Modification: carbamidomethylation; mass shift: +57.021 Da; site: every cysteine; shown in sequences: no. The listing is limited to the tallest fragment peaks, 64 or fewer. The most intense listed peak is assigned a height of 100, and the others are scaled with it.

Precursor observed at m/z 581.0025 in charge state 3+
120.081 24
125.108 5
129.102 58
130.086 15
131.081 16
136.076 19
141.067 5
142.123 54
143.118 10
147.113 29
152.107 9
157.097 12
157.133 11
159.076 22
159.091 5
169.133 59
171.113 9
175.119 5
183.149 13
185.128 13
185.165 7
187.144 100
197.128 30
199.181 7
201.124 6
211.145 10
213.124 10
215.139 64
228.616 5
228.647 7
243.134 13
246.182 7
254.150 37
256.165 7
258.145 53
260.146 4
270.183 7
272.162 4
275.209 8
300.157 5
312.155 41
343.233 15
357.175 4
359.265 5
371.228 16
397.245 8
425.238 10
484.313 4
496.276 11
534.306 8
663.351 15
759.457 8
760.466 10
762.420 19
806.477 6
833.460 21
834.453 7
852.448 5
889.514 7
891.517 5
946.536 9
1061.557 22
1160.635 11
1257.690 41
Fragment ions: 129.102 y(1)-H2O | 130.086 y(1)-NH3 | 131.081 internal TG-CO | 141.067 internal TG-H2O | 143.118 internal AV-CO | 147.113 y(1) | 157.097 internal GV | 157.133 internal LA-CO | 159.076 internal TG | 171.113 internal AV | 183.149 internal IP-CO | 185.128 internal LA | 187.144 a(2) | 197.128 b(2)-H2O | 211.145 internal IP | 215.139 b(2) | 254.150 b(3)-H2O | 258.145 internal TGV | 270.183 internal GVI | 272.162 b(3) | 275.209 y(2) | 300.157 internal DLA | 312.155 internal PVD | 343.233 a(4) | 357.175 internal VEQ | 371.228 b(4) | 425.238 internal IPVD | 484.313 b(5) | 496.276 internal PVDLA | 534.306 y(4) | 663.351 y(5) | 762.420 y(6) | 833.460 y(7) | 946.536 y(8) | 1061.557 y(9) | 1160.635 y(10) | 1257.690 y(11)
Proposed peptides:
1. ITGVIPVDLAVEQMKK | very high
Mods: none
Calculated monoisotopic mass: 1739.9855 Da
Explained intensity: 71%
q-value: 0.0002
Observed mass: 1739.986 Da

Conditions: Peptides were generated by digestion with trypsin. Fragmentation was carried out by HCD, with Q Exactive HF as the instrument.